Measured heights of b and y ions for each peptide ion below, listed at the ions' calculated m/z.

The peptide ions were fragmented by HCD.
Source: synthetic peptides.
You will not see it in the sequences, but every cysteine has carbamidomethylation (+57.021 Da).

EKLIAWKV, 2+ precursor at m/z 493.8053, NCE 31
mass=118.0863;height=0.449 [y(1)] / mass=246.1812;height=1.000 [y(2)] / mass=258.1448;height=0.192 [b(2)] / mass=371.2289;height=0.513 [b(3)] / mass=429.2840;height=0.154 [y(7)^2] / mass=432.2605;height=0.487 [y(3)] / mass=435.2658;height=0.141 [b(7)^2] / mass=484.3130;height=0.244 [b(4)]
mass=503.2976;height=0.756 [y(4)] / mass=555.3501;height=0.115 [b(5)] / mass=616.3817;height=0.590 [y(5)] / mass=729.4658;height=0.769 [y(6)] / mass=741.4294;height=0.231 [b(6)]

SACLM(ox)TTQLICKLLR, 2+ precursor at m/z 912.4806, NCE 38
mass=159.0764;height=0.100 [b(2)] / mass=175.1190;height=0.610 [y(1)] / mass=288.2030;height=0.270 [y(2)] / mass=319.1071;height=1.000 [b(3)] / mass=401.2871;height=0.270 [y(3)] / mass=432.1911;height=0.200 [b(4)] / mass=529.3820;height=0.110 [y(4)] / mass=689.4127;height=0.610 [y(5)]
mass=802.4968;height=0.550 [y(6)] / mass=915.5808;height=0.510 [y(7)] / mass=1043.6394;height=0.660 [y(8)] / mass=1144.6871;height=0.610 [y(9)] / mass=1245.7347;height=0.880 [y(10)] / mass=1392.7701;height=0.090 [y(11)]

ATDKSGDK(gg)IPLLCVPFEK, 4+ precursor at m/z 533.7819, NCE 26
mass=147.1128;height=0.030 [y(1)] / mass=173.0921;height=0.080 [b(2)] / mass=260.6419;height=0.160 [y(4)^2] / mass=276.1554;height=0.050 [y(2)] / mass=310.1761;height=0.030 [y(5)^2] / mass=390.1915;height=0.090 [y(6)^2] / mass=414.2226;height=0.030 [b(11)^3] / mass=416.2140;height=0.030 [b(4)]
mass=423.2238;height=0.050 [y(3)] / mass=446.7335;height=0.050 [y(7)^2] / mass=451.9173;height=0.030 [b(12)^3] / mass=459.2198;height=0.020 [b(8)^2] / mass=503.2755;height=0.010 [y(8)^2] / mass=505.2608;height=0.030 [b(13)^3] / mass=515.7618;height=0.090 [b(9)^2] / mass=520.2766;height=1.000 [y(4)]
mass=551.8019;height=0.270 [y(9)^2] / mass=564.2882;height=0.100 [b(10)^2] / mass=608.3439;height=0.030 [y(10)^2] / mass=619.3450;height=0.230 [y(5)] / mass=620.8303;height=0.450 [b(11)^2] / mass=654.0118;height=0.030 [y(16)^3] / mass=675.2944;height=0.030 [b(7)] / mass=677.3723;height=0.250 [b(12)^2]
mass=687.6943;height=0.030 [y(17)^3] / mass=729.4129;height=0.010 [y(11)^2] / mass=757.3876;height=0.220 [b(13)^2] / mass=779.3756;height=0.410 [y(6)] / mass=806.9218;height=0.020 [b(14)^2] / mass=892.4597;height=0.120 [y(7)] / mass=917.4323;height=0.020 [b(8)] / mass=1005.5438;height=0.010 [y(8)]
mass=1030.5164;height=0.050 [b(9)] / mass=1102.5966;height=0.060 [y(9)]

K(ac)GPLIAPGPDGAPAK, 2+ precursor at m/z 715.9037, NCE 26
mass=147.1128;height=0.020 [y(1)] / mass=228.1343;height=0.100 [b(2)] / mass=315.2027;height=0.120 [y(3)] / mass=325.1870;height=0.060 [b(3)] / mass=386.2398;height=0.010 [y(4)] / mass=438.2711;height=0.230 [b(4)] / mass=443.2613;height=0.070 [y(5)] / mass=551.3552;height=0.350 [b(5)]
mass=602.3402;height=0.360 [y(13)^2] / mass=622.3923;height=0.350 [b(6)] / mass=630.8510;height=0.020 [y(14)^2] / mass=655.3409;height=0.030 [y(7)] / mass=712.3624;height=0.070 [y(8)] / mass=719.4450;height=0.010 [b(7)] / mass=809.4152;height=1.000 [y(9)] / mass=880.4523;height=0.950 [y(10)]
mass=988.5462;height=0.010 [b(10)] / mass=993.5364;height=0.300 [y(11)] / mass=1106.6205;height=0.030 [y(12)] / mass=1116.6047;height=0.060 [b(12)] / mass=1203.6732;height=0.110 [y(13)] / mass=1260.6947;height=0.050 [y(14)]

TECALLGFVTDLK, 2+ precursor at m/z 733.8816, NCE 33
mass=147.1128;height=0.090 [y(1)] / mass=231.0975;height=0.310 [b(2)] / mass=260.1969;height=0.210 [y(2)] / mass=375.2238;height=0.100 [y(3)] / mass=391.1282;height=0.220 [b(3)] / mass=462.1653;height=0.200 [b(4)] / mass=476.2715;height=0.240 [y(4)] / mass=575.2494;height=0.080 [b(5)]
mass=575.3399;height=0.160 [y(5)] / mass=618.8365;height=0.010 [y(11)^2] / mass=688.3334;height=0.020 [b(6)] / mass=722.4083;height=0.140 [y(6)] / mass=779.4298;height=1.000 [y(7)] / mass=892.5139;height=0.650 [y(8)] / mass=1005.5979;height=0.360 [y(9)] / mass=1076.6350;height=0.250 [y(10)]
mass=1236.6656;height=0.240 [y(11)]